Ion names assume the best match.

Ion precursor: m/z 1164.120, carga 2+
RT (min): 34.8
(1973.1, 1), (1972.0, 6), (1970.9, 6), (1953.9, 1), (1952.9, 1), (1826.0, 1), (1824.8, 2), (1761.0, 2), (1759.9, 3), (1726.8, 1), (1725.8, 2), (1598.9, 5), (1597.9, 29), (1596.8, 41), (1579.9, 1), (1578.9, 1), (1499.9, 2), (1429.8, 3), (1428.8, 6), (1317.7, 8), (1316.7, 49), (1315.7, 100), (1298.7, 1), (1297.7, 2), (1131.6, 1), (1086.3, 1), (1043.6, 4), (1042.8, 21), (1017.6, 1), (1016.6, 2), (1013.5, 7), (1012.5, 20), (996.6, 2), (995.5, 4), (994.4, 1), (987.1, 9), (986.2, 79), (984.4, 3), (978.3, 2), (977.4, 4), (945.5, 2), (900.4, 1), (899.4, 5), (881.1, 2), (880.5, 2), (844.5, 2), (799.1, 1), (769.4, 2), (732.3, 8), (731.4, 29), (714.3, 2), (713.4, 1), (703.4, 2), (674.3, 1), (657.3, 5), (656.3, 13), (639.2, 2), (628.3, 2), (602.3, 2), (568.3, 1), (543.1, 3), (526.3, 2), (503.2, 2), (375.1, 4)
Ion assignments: 375.1 is y3, 503.2 is y4, 602.3 is y5, 844.5 is y7, 945.5 is y8, 1016.6 is y9, 1315.7 is y12, 1428.8 is y13, 1596.8 is y15, 1759.9 is y16, 1970.9 is y18, 986.2 is y18 2+, 1042.8 is y19 2+, 568.3 is b5, 899.4 is b8, 1012.5 is b9, 995.5 is b9-NH3, 984.4 is a9, 731.4 is b6 or y6, 900.4 is b8 iso1, 996.6 is b9-NH3 iso1, 1013.5 is b9 iso1, 1017.6 is y9 iso1, 1316.7 is y12 iso1, 1429.8 is y13 iso1, 1597.9 is y15 iso1, 1761.0 is y16 iso1, 1972.0 is y18 iso1
Match: (cam)-VSLPNYPAIPSDATLEVQSLR
Assignment confidence: probable, 85%
Formula: C103H167N27O34
Bond coverage: 12 of 20
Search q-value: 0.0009
Protein match: Aggrecan core protein (ACAN, P16112)

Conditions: Species of origin: Homo sapiens. The proteins had been digested by trypsin. The spectra come from LTQ Orbitrap Velos, and fragmentation was by CID. Fragment m/z values are accurate only to about 0.5.